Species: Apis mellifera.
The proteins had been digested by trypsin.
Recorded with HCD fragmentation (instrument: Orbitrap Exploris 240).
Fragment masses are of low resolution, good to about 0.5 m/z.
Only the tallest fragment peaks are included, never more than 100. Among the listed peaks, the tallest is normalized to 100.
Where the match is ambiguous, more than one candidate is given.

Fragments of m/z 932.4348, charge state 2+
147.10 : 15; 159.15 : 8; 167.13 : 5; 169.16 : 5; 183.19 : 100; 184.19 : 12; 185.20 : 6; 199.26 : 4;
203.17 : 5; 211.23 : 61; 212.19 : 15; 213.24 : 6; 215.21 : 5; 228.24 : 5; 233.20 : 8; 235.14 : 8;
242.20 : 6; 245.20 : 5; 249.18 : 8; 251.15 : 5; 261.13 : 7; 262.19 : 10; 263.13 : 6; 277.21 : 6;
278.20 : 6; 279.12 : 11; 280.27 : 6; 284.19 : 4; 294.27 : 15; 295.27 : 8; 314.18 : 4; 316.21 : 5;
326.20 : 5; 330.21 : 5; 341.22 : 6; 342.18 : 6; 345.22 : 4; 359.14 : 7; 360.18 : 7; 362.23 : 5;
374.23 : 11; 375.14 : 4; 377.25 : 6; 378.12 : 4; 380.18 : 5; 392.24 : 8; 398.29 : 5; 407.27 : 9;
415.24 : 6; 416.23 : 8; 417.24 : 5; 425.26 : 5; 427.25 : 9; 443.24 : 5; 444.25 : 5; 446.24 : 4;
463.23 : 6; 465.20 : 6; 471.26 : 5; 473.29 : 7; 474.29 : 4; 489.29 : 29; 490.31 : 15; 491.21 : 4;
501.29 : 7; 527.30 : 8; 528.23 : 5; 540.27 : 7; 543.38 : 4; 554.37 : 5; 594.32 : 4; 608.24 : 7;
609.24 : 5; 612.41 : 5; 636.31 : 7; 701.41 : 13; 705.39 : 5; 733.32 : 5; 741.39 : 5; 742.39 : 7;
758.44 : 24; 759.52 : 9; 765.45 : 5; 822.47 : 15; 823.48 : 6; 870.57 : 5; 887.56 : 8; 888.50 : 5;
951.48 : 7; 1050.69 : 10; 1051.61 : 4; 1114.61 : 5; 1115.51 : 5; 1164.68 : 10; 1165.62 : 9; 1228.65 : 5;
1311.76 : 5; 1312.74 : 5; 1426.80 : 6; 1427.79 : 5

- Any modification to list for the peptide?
  Yes, the peptide has oxidation on M12.

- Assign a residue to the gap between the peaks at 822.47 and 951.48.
  The two peaks differ by 129.01; this matches glutamate (E), residue mass 129.04.

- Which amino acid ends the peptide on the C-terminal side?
  Lysine, written K.

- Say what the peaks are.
  y1+ = 147.10; a2+ = 183.19; b2+ = 211.23; y2-NH3+ = 277.21; y2+ = 294.27; b3+ = 374.23; y3+ = 407.27; b4-H2O+ = 471.26; b4+ = 489.29; y4+ = 554.37; b5+ = 636.31; b6-NH3+ = 733.32; y6+ = 765.45; y7+ = 822.47; y7+ 13C = 823.48; y8+ = 951.48; y9+ = 1114.61; y10+ = 1228.65

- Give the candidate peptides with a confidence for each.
  PLYDFNYEGPNM[Oxidation]LFK
Assignment confidence: confident

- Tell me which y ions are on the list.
  y1, y2, y3, y4, y6, y7, y8, y9 and y10.

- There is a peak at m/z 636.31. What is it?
  m/z 636.31 represents b5+, namely the first 5 residues (PLYDF), charge 1+.